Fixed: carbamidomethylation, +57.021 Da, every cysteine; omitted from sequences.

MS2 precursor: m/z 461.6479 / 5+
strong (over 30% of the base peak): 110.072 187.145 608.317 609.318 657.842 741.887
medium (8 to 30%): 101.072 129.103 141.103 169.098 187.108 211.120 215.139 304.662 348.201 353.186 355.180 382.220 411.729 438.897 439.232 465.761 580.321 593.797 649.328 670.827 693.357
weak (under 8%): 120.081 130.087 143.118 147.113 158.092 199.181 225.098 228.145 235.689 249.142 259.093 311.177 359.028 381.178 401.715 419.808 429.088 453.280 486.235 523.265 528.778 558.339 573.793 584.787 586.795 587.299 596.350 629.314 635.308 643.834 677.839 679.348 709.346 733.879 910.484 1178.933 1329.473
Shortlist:
1. TLARPGPEPAPATDERDRVQK, 99%
Modified residues: none
Backbone bonds with an ion: 10 of 20
Source protein: Plectin (PLEC, Q15149)
Organism: Homo sapiens
Measured neutral mass: 2303.203 Da
Fragment assignments: 101.07 = immonium Q | 129.10 = y1-H2O+ | 130.09 = y1-NH3+ | 141.10 = int PA-CO | 147.11 = y1+ | 169.10 = int PA | 187.15 = a2+ | 215.14 = b2+ | 228.15 = int AR | 381.18 = int PGPE | 382.22 = int ARPG | 411.73 = b8++ | 438.90 = y11+++ | 439.23 = y11+++ 13C | 465.76 = y7++ | 523.27 = y8++ | 573.79 = y9++ | 596.35 = b6+ | 609.32 = y10++ | 649.33 = y11-NH3++ | 657.84 = y11++ | 679.35 = b14-NH3++ | 693.36 = y12++ | 741.89 = y13++

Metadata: Source organism: Homo sapiens. Sample conditions: material: cells; extract: HLA class I bound peptides (immunoprecipitation); fraction: SCX fraction 3. Fragmentation used: HCD.